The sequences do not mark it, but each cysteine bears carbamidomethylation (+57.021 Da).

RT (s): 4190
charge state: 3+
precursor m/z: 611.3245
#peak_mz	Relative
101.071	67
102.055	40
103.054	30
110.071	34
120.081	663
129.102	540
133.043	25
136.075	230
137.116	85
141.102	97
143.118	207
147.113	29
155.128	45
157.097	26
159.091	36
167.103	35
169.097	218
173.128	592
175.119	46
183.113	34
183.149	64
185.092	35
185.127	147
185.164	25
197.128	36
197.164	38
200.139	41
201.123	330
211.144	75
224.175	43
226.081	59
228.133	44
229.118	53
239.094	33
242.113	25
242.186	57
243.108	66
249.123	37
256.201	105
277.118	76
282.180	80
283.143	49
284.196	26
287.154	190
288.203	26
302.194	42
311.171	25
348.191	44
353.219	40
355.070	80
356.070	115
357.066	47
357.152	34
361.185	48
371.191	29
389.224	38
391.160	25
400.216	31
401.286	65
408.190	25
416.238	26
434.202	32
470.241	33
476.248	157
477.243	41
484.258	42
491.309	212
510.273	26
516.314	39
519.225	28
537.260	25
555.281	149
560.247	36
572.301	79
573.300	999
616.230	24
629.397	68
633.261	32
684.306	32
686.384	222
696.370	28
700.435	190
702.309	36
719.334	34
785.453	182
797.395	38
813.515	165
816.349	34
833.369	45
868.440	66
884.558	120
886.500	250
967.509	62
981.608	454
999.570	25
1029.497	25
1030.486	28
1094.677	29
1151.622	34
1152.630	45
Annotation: 101.071 is imm(Q); 102.055 is imm(E); 120.081 is imm(F); 157.097 is internal PS-CO; 173.128 is a2; 183.113 is b2-H2O; 183.149 is internal IP-CO; 185.092 is internal PS; 185.127 is y1; 200.139 is internal NI-CO; 201.123 is b2; 211.144 is internal IP; 228.133 is internal NI; 242.113 is internal PSG; 243.108 is internal NQ; 249.123 is internal FE-CO; 277.118 is internal FE; 287.154 is y5(2+); 348.191 is b3; 357.152 is internal NQN; 391.160 is internal FEN; 476.248 is y4; 573.300 is y5; 686.384 is y6; 702.309 is b6-NH3; 719.334 is b6; 785.453 is y7; 816.349 is b7-NH3; 833.369 is b7; 886.500 is y8; 1029.497 is b9-H2O; 1030.486 is b9-NH3
Rank 1: SLFENQNITVIPSGFR[Label:13C(6)15N(4)] (prob. 0.99)
Modified residues: a heavy SILAC label on R16
Molecular formula: C76[13C]6H128N18[15N]4O25
Calculated mass: 1830.9504 Da
Mass error: +0.7 ppm
Backbone bonds with an ion: 10 of 15
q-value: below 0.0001
Observed mass: 1830.952 Da

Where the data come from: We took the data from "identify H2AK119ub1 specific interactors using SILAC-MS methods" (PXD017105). This sample is of Homo sapiens origin. Sample conditions: strain: HEK293T; material: nuclear extract pull-down; extract: mononucleosome pull-down, in-gel digest; bait: H2AK119ub1 mononucleosome and unmodified H2A mononucleosome mixed. The digesting enzyme was trypsin. Data were collected with HCD fragmentation on Q Exactive.